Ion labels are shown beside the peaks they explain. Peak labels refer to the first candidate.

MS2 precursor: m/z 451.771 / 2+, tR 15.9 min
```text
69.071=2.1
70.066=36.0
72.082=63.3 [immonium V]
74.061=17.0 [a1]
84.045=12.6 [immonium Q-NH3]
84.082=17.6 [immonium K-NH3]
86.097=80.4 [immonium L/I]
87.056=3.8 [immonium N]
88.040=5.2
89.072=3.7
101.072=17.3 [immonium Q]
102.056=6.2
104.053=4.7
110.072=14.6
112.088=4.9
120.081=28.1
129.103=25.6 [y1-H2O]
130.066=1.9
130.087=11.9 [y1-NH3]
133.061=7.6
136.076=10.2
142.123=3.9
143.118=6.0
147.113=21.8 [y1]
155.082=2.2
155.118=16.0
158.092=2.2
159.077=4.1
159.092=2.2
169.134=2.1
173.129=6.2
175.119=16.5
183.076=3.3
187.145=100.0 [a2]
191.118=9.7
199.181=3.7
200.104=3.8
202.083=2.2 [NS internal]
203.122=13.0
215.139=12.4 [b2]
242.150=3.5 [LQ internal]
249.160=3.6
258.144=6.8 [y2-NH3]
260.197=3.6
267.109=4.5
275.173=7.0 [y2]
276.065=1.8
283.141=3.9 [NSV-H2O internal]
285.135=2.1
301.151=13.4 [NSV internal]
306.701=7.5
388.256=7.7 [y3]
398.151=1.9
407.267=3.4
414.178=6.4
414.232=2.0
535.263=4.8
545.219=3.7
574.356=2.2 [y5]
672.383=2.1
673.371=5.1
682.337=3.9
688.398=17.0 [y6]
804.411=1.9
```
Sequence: TINSVLQK 0.98
Molecular formula: C39H71N11O13; Intensity explained: 62%; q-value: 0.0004; Protein match: Anoctamin-1 (Ano1, Q8BHY3); Residues: 193-200; Taxon: Mus musculus; Order not fixed by the main ion series: T1-I2, S4-V5

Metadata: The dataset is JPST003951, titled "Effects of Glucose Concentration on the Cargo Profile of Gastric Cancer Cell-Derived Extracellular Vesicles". The analysed material came from Mus musculus. Digestion protease: trypsin. Run on Q Exactive.